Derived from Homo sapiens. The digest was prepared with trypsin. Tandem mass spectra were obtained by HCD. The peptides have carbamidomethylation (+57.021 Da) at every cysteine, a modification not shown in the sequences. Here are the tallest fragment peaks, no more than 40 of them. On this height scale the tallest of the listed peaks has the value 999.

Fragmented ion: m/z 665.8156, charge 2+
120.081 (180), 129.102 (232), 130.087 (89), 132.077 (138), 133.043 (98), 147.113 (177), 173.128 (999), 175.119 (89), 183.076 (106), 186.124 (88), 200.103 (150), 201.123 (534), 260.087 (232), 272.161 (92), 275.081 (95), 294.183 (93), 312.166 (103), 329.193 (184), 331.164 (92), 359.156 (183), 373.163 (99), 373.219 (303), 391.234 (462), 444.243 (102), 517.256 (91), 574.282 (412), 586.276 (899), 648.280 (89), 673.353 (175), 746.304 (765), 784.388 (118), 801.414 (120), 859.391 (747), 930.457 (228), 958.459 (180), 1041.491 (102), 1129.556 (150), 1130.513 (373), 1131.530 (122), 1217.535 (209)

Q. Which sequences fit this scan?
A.
  LSGDVLCPCPGR [high, 99%]

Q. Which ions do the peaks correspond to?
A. 173.128 a2; 586.276 y5; 746.304 y6; 859.391 y7; 201.123 b2; 1130.513 y10; 260.087 int SGD; 1217.535 y11; 329.193 y3; 359.156 int SGDV; 958.459 y8; 312.166 y3-17; 133.043 imm. C(cam); 175.119 y1

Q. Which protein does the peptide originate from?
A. C-type lectin domain family 14 member A (CLEC14A, Q86T13), residues 238 to 249.

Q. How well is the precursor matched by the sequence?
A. The mass error is -0.2 ppm, as the calculated m/z is 665.8157.

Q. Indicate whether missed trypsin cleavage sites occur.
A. No site was missed.